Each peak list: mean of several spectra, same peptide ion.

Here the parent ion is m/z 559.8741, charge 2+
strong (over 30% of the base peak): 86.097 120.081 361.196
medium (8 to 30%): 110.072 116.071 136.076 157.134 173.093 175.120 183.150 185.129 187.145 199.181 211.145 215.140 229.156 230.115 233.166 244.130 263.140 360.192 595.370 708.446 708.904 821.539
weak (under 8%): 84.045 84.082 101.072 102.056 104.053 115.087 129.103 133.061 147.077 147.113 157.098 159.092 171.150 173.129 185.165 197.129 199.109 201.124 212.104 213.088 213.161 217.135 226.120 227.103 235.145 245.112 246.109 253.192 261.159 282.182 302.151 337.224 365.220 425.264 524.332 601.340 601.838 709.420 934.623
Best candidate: LAILLAVLHR 0.99
Modifications: none | Elemental formula: C53H95N15O11 | Calculated mass: 1117.7335 Da | Explained intensity: 29% | Protein match: DNA repair protein RadA (radA, P24554) | Order not shown by the fragments: L1-A2, L8-H9
Matched peaks:
- L/I immonium, 86.097
- H immonium, 110.072
- a2+, 157.134
- y1+, 175.120
- b2+, 185.129
- y3+, 425.264
- y4+, 524.332
- y5+, 595.370
- y7+, 821.539
- y8+, 934.623

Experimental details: Sample organism: Escherichia coli. The experiment used HCD for fragmentation.